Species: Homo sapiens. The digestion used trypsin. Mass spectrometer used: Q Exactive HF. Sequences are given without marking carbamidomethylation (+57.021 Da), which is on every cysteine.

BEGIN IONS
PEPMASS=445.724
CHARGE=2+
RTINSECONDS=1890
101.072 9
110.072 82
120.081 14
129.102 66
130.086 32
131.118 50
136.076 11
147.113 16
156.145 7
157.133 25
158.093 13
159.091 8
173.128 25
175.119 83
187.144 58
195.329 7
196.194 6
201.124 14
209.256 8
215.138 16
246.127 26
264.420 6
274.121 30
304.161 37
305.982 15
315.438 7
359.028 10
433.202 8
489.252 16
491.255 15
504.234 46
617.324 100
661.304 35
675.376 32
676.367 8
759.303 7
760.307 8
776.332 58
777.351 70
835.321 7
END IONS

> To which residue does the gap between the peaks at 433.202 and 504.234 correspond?
A residue mass of 71.037, that of alanine (A), matches the observed gap of 71.032.

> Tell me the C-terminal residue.
R = arginine.

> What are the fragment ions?
| m/z | ion |
|---|---|
| 175.119 | y1 |
| 304.161 | y2 |
| 433.202 | y3 |
| 504.234 | y4 |
| 617.324 | y5 |
| 777.351 | y6 |
| 274.121 | b2 |
| 158.093 | y1-NH3 |
| 246.127 | a2 |

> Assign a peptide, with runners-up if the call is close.
LCLAEER
ID confidence: 0.99

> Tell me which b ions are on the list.
b2.